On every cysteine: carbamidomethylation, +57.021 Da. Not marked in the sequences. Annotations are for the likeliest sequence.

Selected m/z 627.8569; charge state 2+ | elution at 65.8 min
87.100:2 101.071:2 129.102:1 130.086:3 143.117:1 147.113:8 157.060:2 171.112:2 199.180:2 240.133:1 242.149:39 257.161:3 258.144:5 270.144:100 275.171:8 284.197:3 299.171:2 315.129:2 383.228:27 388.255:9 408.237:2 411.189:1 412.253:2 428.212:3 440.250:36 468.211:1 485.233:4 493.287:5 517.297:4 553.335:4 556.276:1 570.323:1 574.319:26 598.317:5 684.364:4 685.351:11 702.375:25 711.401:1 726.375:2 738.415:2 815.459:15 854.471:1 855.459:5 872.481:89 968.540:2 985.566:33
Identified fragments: 147.11 [y1 +K] | 275.17 [y2 +Q] | 388.26 [y3 +I] | 517.30 [y4 +E] | 574.32 [y5 +G] | 702.38 [y6 +Q] | 815.46 [y7 +I] | 408.24 [y7²⁺] | 872.48 [y8 +G] | 985.57 [y9 +L] | 493.29 [y9²⁺] | 157.06 [b2 +[+27.9949]-GA] | 270.14 [b3 +I] | 383.23 [b4 +L] | 440.25 [b5 +G] | 553.34 [b6 +I] | 738.42 [b8 +QG] | 129.10 [y1-H2O] | 130.09 [y1-NH3] | 257.16 [y2-H2O] | 258.14 [y2-NH3] | 684.36 [y6-H2O] | 685.35 [y6-NH3] | 854.47 [y8-H2O] | 855.46 [y8-NH3] | 968.54 [y9-NH3] | 242.15 [a3] | 412.25 [a5] | 143.12 [LG-CO internal] | 171.11 [LG internal] | 284.20 [ILG internal] | 299.17 [GIQ internal] | 315.13 [QGE internal] | 428.21 [IQGE internal] | 101.07 [imm(Q)]
Rank 1: [+27.9949]-GAILGIQGEIQK (confidence 90%)
Mods: formylation on the N-terminus | Calculated mass: 1253.6980 Da | Precursor error: +1.0 ppm | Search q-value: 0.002 | Source protein: Alpha-actinin-3 (Actn3, O88990) | Measured neutral mass: 1253.699 Da | Residues whose order the peaks leave open: G1-A2

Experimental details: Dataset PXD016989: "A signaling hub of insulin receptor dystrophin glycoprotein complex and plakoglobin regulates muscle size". Source organism: Mus musculus. Anion exchange (Resource Q) peak fraction of mouse muscle plakoglobin complexes; SDS-PAGE, in-gel reduction, carbamidomethylation, trypsin digestion; C18 reverse-phase nanoLC, Q Exactive Plus, positive mode, top-10 HCD. Sample details: extract: anion exchange (Resource Q) protein complex fraction, SDS-PAGE lane in-gel digest. The protein sample was treated with trypsin for digestion. Fragmentation was carried out by HCD.